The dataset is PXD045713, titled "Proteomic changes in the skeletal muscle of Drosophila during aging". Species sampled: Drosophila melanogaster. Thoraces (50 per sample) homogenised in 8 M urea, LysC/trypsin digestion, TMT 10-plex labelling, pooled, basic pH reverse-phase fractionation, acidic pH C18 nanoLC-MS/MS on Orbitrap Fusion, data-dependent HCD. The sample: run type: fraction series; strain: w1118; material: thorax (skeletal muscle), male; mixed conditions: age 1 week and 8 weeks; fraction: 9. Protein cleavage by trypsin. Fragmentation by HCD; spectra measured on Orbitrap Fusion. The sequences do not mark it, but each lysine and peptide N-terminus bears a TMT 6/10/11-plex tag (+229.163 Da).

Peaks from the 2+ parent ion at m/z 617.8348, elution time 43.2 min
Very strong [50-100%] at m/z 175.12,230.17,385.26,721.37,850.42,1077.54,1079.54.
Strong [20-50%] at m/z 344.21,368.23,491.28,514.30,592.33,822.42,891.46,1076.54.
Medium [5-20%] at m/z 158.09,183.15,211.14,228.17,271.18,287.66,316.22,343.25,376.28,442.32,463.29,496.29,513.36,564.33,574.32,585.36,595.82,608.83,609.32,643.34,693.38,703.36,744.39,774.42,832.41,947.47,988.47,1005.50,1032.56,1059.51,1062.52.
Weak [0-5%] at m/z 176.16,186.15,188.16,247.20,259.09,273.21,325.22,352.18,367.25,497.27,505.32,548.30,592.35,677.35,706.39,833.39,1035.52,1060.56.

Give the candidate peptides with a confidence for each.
{"NFTEEPLR": "near certain, 99%"}

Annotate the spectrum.
175.12 is y1 | 385.26 is y3 | 514.30 is y4 | 643.34 is y5 | 744.39 is y6 | 891.46 is y7 | 344.21 is b1 | 491.28 is b2 | 592.33 is b3 | 721.37 is b4 | 850.42 is b5 | 947.47 is b6 | 1060.56 is b7 | 158.09 is y1-17 | 271.18 is y2-17 | 367.25 is y3-18 | 368.23 is y3-17 | 496.29 is y4-18 | 497.27 is y4-17 | 574.32 is b3-18 | 703.36 is b4-18 | 832.41 is b5-18 | 833.39 is b5-17 | 316.22 is a1 | 463.29 is a2 | 564.33 is a3 | 693.38 is a4 | 822.42 is a5 | 1032.56 is a7 | 608.83 is p-18^2 | 609.32 is p-17^2 | 183.15 is internal-PL-28 | 211.14 is internal-PL | 259.09 is internal-EE | 230.17 is intact tag

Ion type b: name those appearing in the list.
b1, b2, b3, b4, b5, b6 and b7.

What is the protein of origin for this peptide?
Zormin, isoform J (zormin, M9PBJ1), residues 484 to 491; number of other genes with the same peptide: 1.

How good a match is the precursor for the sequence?
The calculated m/z is 617.8351, so the error is -0.5 ppm.

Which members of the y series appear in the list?
y1, y3, y4, y5, y6 and y7.